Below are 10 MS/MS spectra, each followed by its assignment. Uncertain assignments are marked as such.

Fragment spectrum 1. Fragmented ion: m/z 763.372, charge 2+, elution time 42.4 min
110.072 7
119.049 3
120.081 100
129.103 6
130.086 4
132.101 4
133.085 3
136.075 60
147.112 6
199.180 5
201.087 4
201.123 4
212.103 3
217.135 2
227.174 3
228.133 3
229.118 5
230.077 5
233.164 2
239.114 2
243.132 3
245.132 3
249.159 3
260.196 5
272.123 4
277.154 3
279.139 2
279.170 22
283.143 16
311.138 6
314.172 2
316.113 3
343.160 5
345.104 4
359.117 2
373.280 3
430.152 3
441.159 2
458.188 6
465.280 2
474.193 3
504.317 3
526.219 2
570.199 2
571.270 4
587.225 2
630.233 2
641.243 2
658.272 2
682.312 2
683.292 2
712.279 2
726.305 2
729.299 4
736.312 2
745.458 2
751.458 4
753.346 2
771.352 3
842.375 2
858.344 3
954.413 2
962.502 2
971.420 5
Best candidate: LDLNDEAAEIYFL - probable, 85%
Formula: C70H104N14O24 | Bond coverage: 6 of 12 | Species: Plasmodium falciparum | Specificity: one end was not made by the enzyme
Matched peaks:
m/z 120.081: imm. F
m/z 132.101: y1
m/z 136.075: imm. Y
m/z 201.087: EA internal
m/z 201.123: a2
m/z 228.133: LN internal
m/z 229.118: b2
m/z 230.077: ND internal
m/z 243.132: EI internal
m/z 249.159: IY-CO internal
m/z 272.123: EAA internal
m/z 277.154: IY internal
m/z 279.170: y2
m/z 283.143: YF-CO internal
m/z 311.138: YF internal
m/z 314.172: AEI internal
m/z 316.113: DEA internal
m/z 343.160: DLN internal
m/z 359.117: NDE internal
m/z 458.188: DLND internal
m/z 571.270: b5
m/z 683.292: b6-NH3
m/z 771.352: b7
m/z 971.420: b9

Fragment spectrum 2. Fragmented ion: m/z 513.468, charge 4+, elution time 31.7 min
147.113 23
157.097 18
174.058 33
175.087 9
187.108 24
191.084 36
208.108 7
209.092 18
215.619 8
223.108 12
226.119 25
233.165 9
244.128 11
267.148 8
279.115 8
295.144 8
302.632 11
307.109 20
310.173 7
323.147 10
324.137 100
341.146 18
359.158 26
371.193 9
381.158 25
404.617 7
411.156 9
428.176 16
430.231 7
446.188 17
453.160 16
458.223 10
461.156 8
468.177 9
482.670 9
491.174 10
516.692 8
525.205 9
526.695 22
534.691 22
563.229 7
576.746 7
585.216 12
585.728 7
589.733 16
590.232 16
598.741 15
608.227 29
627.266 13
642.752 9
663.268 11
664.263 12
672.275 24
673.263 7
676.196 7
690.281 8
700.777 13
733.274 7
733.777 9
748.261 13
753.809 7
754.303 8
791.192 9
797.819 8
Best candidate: DKDVSYFFLNENC(+57.02)AYK + a calcium ion in place of two protons (+37.947 Da) (site open) - probable, 90%
Species: Plasmodium falciparum
Matched peaks:
m/z 147.113: y1
m/z 226.119: b2-H2O
m/z 244.128: b2
m/z 310.173: y2
m/z 341.146: b3-H2O
m/z 359.158: b3
m/z 430.231: a4
m/z 458.223: b4
m/z 516.692: y8-NH3^2+
m/z 525.205: y8^2+
m/z 589.733: y9-H2O^2+
m/z 590.232: y9-NH3^2+
m/z 598.741: y9^2+
m/z 663.268: y10-H2O^2+
m/z 672.275: y10^2+
m/z 690.281: b11-NH3^2+
m/z 753.809: y11^2+
m/z 754.303: y11^2+ 13C

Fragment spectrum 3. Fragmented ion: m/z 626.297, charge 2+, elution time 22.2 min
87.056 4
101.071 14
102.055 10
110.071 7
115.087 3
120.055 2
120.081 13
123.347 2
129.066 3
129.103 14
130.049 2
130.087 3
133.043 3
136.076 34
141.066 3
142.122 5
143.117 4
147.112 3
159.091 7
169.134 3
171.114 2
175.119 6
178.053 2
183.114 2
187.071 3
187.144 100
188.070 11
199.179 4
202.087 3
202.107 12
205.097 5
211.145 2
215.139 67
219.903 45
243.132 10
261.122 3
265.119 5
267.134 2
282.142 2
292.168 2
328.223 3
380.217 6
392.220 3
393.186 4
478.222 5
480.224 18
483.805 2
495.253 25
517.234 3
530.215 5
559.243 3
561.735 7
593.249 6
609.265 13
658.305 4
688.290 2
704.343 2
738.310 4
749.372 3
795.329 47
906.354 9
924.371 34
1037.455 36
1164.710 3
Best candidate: TLLEGEESRMS - confident, 99%
Formula: C50H86N14O21S | Bond coverage: 6 of 10 | Species: Homo sapiens | Specificity: one end was not made by the enzyme
Matched peaks:
m/z 102.055: imm. E
m/z 187.071: EG internal
m/z 187.144: a2
m/z 215.139: b2
m/z 243.132: LE internal
m/z 328.223: b3
m/z 480.224: y4
m/z 609.265: y5
m/z 738.310: y6
m/z 795.329: y7
m/z 906.354: y8-H2O
m/z 924.371: y8
m/z 1037.455: y9

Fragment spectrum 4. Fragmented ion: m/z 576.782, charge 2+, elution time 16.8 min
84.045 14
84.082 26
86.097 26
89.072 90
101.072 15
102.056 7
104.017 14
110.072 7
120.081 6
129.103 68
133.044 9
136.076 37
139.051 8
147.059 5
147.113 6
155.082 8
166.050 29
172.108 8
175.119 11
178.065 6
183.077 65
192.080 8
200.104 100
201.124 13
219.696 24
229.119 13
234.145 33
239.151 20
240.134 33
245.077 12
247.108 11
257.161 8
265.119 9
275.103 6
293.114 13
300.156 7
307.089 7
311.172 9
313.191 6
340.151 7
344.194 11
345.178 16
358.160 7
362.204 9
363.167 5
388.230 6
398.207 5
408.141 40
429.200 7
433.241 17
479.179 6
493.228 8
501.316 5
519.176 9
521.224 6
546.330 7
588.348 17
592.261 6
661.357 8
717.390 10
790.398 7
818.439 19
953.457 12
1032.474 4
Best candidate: AQYEDIAQKS - confident, 99%
Formula: C49H77N13O19 | Bond coverage: 7 of 9 | Species: Homo sapiens | Specificity: one end was not made by the enzyme
Matched peaks:
m/z 84.045: imm. E-H2O
m/z 84.082: imm. K-NH3
m/z 86.097: imm. L/I
m/z 101.072: imm. Q
m/z 102.056: imm. E
m/z 136.076: imm. Y
m/z 172.108: a2
m/z 183.077: b2-NH3
m/z 200.104: b2
m/z 234.145: y2
m/z 300.156: DIA internal
m/z 340.151: EDI-H2O internal
m/z 344.194: y3-H2O
m/z 345.178: y3-NH3
m/z 358.160: EDI internal
m/z 362.204: y3
m/z 363.167: b3
m/z 408.141: YED internal
m/z 429.200: EDIA internal
m/z 433.241: y4
m/z 521.224: YEDI internal
m/z 546.330: y5
m/z 661.357: y6
m/z 790.398: y7
m/z 953.457: y8

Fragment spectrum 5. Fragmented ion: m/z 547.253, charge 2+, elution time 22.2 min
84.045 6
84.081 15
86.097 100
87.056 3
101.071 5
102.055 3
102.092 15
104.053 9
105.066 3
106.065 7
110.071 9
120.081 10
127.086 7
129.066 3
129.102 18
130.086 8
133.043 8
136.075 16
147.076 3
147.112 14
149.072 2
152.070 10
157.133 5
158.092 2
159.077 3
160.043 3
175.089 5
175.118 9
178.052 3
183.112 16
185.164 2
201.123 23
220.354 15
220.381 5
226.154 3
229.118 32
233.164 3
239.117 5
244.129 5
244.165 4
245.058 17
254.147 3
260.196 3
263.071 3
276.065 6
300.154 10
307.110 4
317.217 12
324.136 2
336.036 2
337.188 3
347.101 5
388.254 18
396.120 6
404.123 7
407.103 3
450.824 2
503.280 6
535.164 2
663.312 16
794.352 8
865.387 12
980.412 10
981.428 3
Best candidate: LDAMC(+57.02)DAGLK - confident, 99%
Formula: C44H76N12O16S2 | Bond coverage: 9 of 9 | Species: Plasmodium falciparum | Specificity: one end was not made by the enzyme
Matched peaks:
m/z 84.081: imm. K-NH3
m/z 86.097: imm. L/I
m/z 101.071: AG-CO internal
m/z 104.053: imm. M
m/z 129.066: AG internal
m/z 129.102: y1-H2O
m/z 130.086: y1-NH3
m/z 133.043: imm. C(cam)
m/z 147.112: y1
m/z 201.123: a2
m/z 229.118: b2
m/z 260.196: y2
m/z 276.065: C(+57.02)D internal
m/z 300.154: b3
m/z 317.217: y3
m/z 347.101: C(+57.02)DA internal
m/z 388.254: y4
m/z 404.123: C(+57.02)DAG internal
m/z 407.103: MC(+57.02)D internal
m/z 503.280: y5
m/z 663.312: y6
m/z 794.352: y7
m/z 865.387: y8
m/z 980.412: y9

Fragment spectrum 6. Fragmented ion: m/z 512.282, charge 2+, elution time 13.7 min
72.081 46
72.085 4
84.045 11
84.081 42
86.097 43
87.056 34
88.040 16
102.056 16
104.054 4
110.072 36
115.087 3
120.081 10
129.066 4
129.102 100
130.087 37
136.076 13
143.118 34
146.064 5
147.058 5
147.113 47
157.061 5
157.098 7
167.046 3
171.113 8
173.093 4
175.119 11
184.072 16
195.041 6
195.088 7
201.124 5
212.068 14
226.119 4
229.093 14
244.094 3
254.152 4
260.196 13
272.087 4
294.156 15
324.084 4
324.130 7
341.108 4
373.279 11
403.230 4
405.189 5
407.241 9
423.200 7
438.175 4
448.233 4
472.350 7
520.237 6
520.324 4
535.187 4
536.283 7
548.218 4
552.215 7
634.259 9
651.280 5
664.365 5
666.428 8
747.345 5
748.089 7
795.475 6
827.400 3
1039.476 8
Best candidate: NNEGHVLIK - confident, 99%
Formula: C44H74N14O14 | Bond coverage: 6 of 8 | Species: Plasmodium falciparum | Specificity: one end was not made by the enzyme
Matched peaks:
m/z 72.081: imm. V
m/z 84.045: imm. E-H2O
m/z 84.081: imm. K-NH3
m/z 86.097: imm. L/I
m/z 87.056: a1
m/z 102.056: imm. E
m/z 110.072: imm. H
m/z 129.102: y1-H2O
m/z 130.087: y1-NH3
m/z 147.113: y1
m/z 195.088: GH internal
m/z 212.068: b2-NH3
m/z 229.093: b2
m/z 244.094: NE internal
m/z 260.196: y2
m/z 294.156: GHV internal
m/z 324.130: EGH internal
m/z 341.108: b3-NH3
m/z 373.279: y3
m/z 407.241: GHVL internal
m/z 423.200: EGHV internal
m/z 438.175: NEGH internal
m/z 472.350: y4
m/z 535.187: b5-NH3
m/z 552.215: b5
m/z 634.259: b6-NH3
m/z 651.280: b6
m/z 666.428: y6
m/z 747.345: b7-NH3
m/z 795.475: y7

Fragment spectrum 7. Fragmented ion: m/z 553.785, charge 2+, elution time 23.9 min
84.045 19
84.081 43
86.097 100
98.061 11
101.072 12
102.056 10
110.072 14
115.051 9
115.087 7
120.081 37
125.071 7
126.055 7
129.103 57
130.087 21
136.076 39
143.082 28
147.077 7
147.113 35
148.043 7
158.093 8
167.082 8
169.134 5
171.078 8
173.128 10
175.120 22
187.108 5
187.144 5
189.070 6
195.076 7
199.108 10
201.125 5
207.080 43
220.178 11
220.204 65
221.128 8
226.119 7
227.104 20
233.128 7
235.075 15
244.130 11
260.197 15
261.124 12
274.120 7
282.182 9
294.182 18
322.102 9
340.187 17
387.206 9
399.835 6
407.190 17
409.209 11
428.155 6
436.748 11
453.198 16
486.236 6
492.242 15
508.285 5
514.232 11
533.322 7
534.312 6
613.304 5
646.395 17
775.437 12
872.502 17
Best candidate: M(+15.99)SPELC(+71.04)VLK - likely, 75%
Matched peaks:
m/z 84.045: imm. E-H2O
m/z 84.081: imm. K-NH3
m/z 86.097: imm. L/I
m/z 102.056: imm. E
m/z 129.103: y1-H2O
m/z 130.087: y1-NH3
m/z 147.113: y1
m/z 171.078: b2-CH4SO
m/z 207.080: a2
m/z 235.075: b2
m/z 260.197: y2
m/z 340.187: PEL internal
m/z 387.206: LC(+71.04)V internal
m/z 436.748: y7^2+
m/z 514.232: PELC(+71.04) internal
m/z 613.304: PELC(+71.04)V internal
m/z 646.395: y5
m/z 775.437: y6
m/z 872.502: y7

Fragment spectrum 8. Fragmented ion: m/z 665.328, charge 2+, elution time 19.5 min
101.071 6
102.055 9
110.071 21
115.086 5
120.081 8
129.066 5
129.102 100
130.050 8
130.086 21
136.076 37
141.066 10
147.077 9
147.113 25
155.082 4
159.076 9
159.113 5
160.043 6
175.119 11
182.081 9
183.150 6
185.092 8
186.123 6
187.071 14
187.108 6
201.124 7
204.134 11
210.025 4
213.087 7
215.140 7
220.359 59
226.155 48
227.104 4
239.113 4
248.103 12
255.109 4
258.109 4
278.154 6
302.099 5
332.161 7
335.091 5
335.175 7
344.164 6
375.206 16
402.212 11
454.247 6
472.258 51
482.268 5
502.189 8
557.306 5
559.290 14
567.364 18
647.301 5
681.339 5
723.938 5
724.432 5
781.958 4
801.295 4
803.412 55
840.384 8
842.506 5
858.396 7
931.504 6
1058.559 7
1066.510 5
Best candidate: GEDPKPFSPPMK - confident, 99%
Formula: C60H92N14O18S | Bond coverage: 9 of 11 | Species: Plasmodium falciparum | Specificity: one end was not made by the enzyme
Matched peaks:
m/z 102.055: imm. E
m/z 120.081: imm. F
m/z 129.102: y1-H2O
m/z 130.086: y1-NH3
m/z 147.113: y1
m/z 159.076: a2
m/z 187.071: b2
m/z 278.154: y2
m/z 302.099: b3
m/z 332.161: PFS internal
m/z 375.206: y3
m/z 402.212: y7^2+
m/z 454.247: y4-H2O
m/z 472.258: y4
m/z 557.306: PKPFS internal
m/z 559.290: y5
m/z 803.412: y7
m/z 840.384: b8-H2O
m/z 858.396: b8
m/z 931.504: y8

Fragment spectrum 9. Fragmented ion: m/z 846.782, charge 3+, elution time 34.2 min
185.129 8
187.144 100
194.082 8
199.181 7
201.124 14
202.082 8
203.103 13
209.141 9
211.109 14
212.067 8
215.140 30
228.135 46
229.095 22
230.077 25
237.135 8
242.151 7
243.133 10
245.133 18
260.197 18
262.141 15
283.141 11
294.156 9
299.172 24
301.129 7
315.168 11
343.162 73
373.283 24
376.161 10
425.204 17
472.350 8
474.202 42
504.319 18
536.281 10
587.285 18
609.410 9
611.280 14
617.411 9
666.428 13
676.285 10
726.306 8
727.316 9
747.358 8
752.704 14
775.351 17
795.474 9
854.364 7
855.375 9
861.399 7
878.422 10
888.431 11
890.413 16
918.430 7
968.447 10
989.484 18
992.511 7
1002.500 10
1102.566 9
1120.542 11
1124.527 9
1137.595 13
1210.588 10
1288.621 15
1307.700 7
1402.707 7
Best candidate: TLNNFYHVLEGINNNEGHVLIK - probable, 90%
Formula: C114H176N32O34 | Bond coverage: 13 of 21 | Species: Plasmodium falciparum | Specificity: one end was not made by the enzyme
Matched peaks:
m/z 187.144: y3^2+
m/z 215.140: b2
m/z 260.197: y2
m/z 294.156: GHV internal
m/z 373.283: y3
m/z 376.161: NNF internal
m/z 472.350: y4
m/z 609.410: y5
m/z 666.428: y6
m/z 795.474: y7
m/z 890.413: b7
m/z 989.484: b8
m/z 1102.566: b9
m/z 1137.595: y10
m/z 1288.621: b11
m/z 1307.700: y12

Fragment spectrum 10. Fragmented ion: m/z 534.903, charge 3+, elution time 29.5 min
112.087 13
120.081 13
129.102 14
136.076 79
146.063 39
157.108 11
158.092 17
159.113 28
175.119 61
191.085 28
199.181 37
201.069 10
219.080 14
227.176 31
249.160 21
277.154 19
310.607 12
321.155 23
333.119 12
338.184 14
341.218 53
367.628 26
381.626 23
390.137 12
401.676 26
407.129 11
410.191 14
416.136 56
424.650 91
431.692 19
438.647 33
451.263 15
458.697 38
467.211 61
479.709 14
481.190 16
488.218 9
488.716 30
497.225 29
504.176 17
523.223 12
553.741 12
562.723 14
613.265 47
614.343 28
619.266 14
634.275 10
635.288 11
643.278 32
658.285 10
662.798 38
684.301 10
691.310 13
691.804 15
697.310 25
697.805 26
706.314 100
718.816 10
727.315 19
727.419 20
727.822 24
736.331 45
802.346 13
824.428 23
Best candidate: MSVYENNIYIYR with a calcium ion in place of two protons (+37.947 Da); the site is not settled - probable, 90%
Species: Plasmodium falciparum
Matched peaks:
m/z 112.087: imm. R-NH3
m/z 136.076: imm. Y
m/z 157.108: y1-H2O
m/z 158.092: y1-NH3
m/z 175.119: y1
m/z 191.085: a2
m/z 201.069: b2-H2O
m/z 219.080: b2
m/z 321.155: y2-NH3
m/z 338.184: y2
m/z 451.263: y3
m/z 634.275: y9-H2O^2+
m/z 643.278: y9^2+
m/z 684.301: y10-NH3^2+
m/z 727.315: y11-H2O^2+
m/z 727.419: y5
m/z 727.822: y11-NH3^2+
m/z 736.331: y11^2+
m/z 824.428: y6-NH3

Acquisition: Sample organism: Plasmodium falciparum 3D7. Parasite lysates (NP-40) immunoprecipitated with Myc-Trap beads; eluates stacked on SDS-PAGE, in-gel trypsin digestion; LC-MS/MS on Q Exactive HF with HCD fragmentation. Recorded for this sample: treatment: Myc-Trap immunoprecipitation; extract: anti-Myc immunoprecipitate eluate. Digested with trypsin. Instrument and fragmentation method: Q Exactive HF, HCD.